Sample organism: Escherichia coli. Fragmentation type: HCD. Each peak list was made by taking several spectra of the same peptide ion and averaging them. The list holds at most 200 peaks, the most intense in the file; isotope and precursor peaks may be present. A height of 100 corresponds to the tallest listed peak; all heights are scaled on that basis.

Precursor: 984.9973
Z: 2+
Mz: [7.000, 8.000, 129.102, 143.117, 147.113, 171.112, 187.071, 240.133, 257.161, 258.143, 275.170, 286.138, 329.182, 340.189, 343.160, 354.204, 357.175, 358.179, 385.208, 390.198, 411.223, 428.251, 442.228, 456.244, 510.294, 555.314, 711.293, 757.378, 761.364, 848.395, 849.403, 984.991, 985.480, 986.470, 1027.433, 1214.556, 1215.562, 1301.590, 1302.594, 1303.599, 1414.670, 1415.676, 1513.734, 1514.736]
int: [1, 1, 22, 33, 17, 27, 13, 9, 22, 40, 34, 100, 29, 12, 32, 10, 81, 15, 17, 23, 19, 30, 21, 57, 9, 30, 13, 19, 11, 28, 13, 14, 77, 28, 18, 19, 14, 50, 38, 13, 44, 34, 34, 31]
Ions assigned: y1-H2O 129.102; a2 143.117; y1 147.113; b2 171.112; internal DA 187.071; y2-H2O 257.161; a3 258.143; y2 275.170; b3 286.138; a4 329.182; b4 357.175; b4 iso1 358.179; internal DAVV 385.208; y3 390.198; a5 428.251; b5 456.244; b6 555.314; y13++ 757.378; y6 761.364; y7 848.395; y7 iso1 849.403; precursor++ 984.991; y10 1214.556; y10 iso1 1215.562; y11 1301.590; y11 iso1 1302.594; y11 iso2 1303.599; y12 1414.670; y12 iso1 1415.676; y13 1513.734; y13 iso1 1514.736
Candidate: GIDAVVLSTQHSEEIDQK
Reliability: 0.99
Modified residues: none
Chemical formula: C83H137N23O32
Monoisotopic mass: 1967.9800 Da
Bond coverage: 12 of 17
Protein match: S-adenosylmethionine synthase (metK, P0A817)
Location: 180-197
Protein's organism: Escherichia coli